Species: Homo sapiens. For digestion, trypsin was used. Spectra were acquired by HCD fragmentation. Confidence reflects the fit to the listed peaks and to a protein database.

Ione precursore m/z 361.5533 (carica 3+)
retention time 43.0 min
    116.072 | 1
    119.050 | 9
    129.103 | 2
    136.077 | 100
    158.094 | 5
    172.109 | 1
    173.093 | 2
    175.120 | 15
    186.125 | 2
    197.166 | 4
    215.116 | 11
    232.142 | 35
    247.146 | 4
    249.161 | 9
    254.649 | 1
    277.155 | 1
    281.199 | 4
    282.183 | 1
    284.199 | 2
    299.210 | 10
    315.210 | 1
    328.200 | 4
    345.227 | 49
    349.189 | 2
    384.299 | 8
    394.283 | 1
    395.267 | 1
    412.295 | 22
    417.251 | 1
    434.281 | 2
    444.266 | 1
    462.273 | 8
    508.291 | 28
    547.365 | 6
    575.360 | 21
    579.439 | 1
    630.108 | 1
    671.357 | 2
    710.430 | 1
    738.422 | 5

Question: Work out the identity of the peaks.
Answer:
  175.120 y1
  232.142 y2
  345.227 y3
  508.291 y4
  254.649 y4++
  671.357 y5
  186.125 b2
  299.210 b3
  412.295 b4
  575.360 b5
  738.422 b6
  158.094 y1-NH3
  215.116 y2-NH3
  328.200 y3-NH3
  281.199 b3-H2O
  282.183 b3-NH3
  394.283 b4-H2O
  395.267 b4-NH3
  417.251 b7-H2O++
  384.299 a4
  547.365 a5
  710.430 a6
  249.161 internal-LY-CO
  277.155 internal-LY
  284.199 internal-GIL
  136.077 imm. Y

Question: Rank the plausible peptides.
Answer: KGILYYIGR
Probability correct: 99%

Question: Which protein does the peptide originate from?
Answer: Melanoma-associated antigen E1 (MAGEE1, Q9HCI5), residues 769 to 777.

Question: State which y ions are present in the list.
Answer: y1, y2, y3, y4 and y5.

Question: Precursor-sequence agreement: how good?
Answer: Calculated m/z: 361.5501; error: +8.9 ppm.